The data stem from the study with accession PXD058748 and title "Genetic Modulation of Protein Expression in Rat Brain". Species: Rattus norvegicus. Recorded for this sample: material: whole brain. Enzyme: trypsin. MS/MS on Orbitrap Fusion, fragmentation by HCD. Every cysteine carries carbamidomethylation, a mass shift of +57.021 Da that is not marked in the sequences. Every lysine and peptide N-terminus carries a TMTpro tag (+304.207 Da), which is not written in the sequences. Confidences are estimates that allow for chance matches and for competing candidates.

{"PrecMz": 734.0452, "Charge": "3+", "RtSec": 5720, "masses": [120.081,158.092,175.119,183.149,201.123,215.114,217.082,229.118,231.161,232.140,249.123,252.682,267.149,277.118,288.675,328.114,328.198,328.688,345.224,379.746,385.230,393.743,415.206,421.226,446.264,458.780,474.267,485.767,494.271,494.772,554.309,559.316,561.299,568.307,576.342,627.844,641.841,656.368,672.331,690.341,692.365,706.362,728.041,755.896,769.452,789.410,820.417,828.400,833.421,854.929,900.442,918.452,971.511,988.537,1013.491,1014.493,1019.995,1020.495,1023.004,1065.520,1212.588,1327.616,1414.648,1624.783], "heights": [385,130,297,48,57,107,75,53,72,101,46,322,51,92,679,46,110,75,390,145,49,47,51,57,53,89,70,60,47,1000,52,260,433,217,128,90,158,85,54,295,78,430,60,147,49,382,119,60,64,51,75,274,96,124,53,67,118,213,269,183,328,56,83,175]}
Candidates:
1. RDPLSDFFEVESELGR [99%]
Modified residues: only the fixed ones
Calculated mass: 2199.1133 Da
Intensity explained: 81%
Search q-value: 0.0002
Order not shown by the fragments: P3-L4
Labelled peaks:
y1: 175.12
y2: 232.14
y3: 345.22
y4: 474.27
y5: 561.30
y6: 690.34
y7: 789.41
y8: 918.45
y9: 1065.52
y10: 1212.59
y11: 1327.62
y12: 1414.65
y14: 1624.78
b1++: 231.16
b2: 576.34
b2++: 288.68
b4++: 393.74
b6: 988.54
b6++: 494.77
b7++: 568.31
b8++: 641.84
b9++: 706.36
b10++: 755.90
b11++: 820.42
y1-NH3: 158.09
y2-NH3: 215.11
y3-NH3: 328.20
y6-H2O: 672.33
y8-H2O: 900.44
b2-NH3: 559.32
b3-NH3: 656.37
b3-NH3++: 328.69
b4-NH3: 769.45
b4-NH3++: 385.23
b6-NH3: 971.51
b6-H2O++: 485.77
b12-H2O++: 854.93
prec-H2O+++: 728.04
LS internal: 201.12
ES internal: 217.08
EV internal: 229.12
FE-CO internal: 249.12
FE internal: 277.12
immonium F: 120.08